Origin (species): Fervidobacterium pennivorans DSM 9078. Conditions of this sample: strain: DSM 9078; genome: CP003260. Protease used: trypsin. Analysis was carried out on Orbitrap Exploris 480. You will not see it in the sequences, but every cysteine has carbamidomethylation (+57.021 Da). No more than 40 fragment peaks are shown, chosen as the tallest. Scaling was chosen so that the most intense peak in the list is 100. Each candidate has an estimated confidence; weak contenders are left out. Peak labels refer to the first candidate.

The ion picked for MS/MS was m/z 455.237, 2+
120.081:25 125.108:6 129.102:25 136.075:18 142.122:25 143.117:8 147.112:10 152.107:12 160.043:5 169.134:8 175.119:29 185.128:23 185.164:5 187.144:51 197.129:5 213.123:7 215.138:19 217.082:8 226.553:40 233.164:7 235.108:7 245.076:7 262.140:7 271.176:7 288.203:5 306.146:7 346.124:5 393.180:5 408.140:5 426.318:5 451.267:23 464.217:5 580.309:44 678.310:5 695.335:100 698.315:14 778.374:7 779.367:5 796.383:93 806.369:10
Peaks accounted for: 175.119 [y1] | 451.267 [y3] | 580.309 [y4] | 695.335 [y5] | 796.383 [y6] | 215.138 [b2] | 678.310 [y5-NH3] | 778.374 [y6-H2O] | 197.129 [b2-H2O] | 187.144 [a2] | 217.082 [internal TD] | 245.076 [internal DE] | 346.124 [internal TDE] | 136.075 [Y immonium]
Hits:
* ITDEIYR - 50%
* LTDEYLR - 40%
More than one sequence is compatible with the scan.
Neutral mass: 908.459 Da